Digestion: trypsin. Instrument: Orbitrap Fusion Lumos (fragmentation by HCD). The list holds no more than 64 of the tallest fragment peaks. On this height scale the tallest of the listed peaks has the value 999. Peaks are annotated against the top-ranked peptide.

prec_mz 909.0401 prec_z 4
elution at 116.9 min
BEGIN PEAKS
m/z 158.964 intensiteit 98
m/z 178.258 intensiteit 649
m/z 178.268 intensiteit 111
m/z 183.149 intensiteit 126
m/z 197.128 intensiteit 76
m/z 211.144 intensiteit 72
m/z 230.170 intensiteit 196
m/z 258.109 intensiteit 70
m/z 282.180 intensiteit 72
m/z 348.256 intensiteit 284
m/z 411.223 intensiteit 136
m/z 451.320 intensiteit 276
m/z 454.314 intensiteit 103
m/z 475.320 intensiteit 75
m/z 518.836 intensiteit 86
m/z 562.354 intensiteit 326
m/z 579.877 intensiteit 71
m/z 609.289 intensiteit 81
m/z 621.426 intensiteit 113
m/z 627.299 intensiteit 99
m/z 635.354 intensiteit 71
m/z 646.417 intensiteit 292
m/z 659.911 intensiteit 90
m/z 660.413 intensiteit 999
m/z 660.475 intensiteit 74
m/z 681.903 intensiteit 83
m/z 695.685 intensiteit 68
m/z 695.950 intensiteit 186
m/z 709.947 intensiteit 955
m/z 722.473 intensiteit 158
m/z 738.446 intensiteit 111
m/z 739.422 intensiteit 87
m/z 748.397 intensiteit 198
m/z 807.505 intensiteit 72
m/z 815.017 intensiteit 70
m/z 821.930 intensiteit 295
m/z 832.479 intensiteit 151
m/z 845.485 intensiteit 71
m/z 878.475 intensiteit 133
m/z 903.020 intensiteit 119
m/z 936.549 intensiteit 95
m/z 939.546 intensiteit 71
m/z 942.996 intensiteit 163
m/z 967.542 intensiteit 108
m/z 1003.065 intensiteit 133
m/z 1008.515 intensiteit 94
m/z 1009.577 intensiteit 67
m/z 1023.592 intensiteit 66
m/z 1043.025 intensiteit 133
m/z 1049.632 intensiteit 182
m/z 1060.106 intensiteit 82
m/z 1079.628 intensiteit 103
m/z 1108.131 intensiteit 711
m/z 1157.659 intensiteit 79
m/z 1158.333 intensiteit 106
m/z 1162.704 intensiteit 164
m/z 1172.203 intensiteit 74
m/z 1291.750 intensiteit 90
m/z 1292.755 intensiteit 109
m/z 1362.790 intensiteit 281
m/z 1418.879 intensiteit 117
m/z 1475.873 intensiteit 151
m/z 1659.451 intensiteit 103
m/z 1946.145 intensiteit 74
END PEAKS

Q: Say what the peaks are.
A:
* 451.320 = y1
* 807.505 = y4
* 936.549 = y5
* 1049.632 = y6
* 1162.704 = y7
* 1291.750 = y8
* 1362.790 = y9
* 681.903 = y9^2
* 1475.873 = y10
* 738.446 = y10^2
* 903.020 = y13^2
* 967.542 = y14^2
* 1003.065 = y15^2
* 1108.131 = y17^2
* 1157.659 = y18^2
* 475.320 = b2
* 454.314 = b3^2
* 518.836 = b4^2
* 562.354 = b5^2
* 660.413 = b7^2
* 1418.879 = b8
* 709.947 = b8^2
* 815.017 = b10^2
* 1079.628 = b15^2
* 1292.755 = b19^2
* 183.149 = int PL-CO
* 197.128 = int PV
* 211.144 = int PL
* 282.180 = int PLA
* 411.223 = int PLAE
* 627.299 = int PLAESE

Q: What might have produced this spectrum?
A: (+304.21)-GLK(+304.21)ESPVVPLAESELLAEILEEARK(+304.21)
Probability correct: 99%

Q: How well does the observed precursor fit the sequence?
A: The calculated m/z equals 909.0378; accordingly, the error equals +2.5 ppm.

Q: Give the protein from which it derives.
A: Trans-1,2-dihydrobenzene-1,2-diol dehydrogenase (Dhdh, Q9DBB8), residues 298 to 322.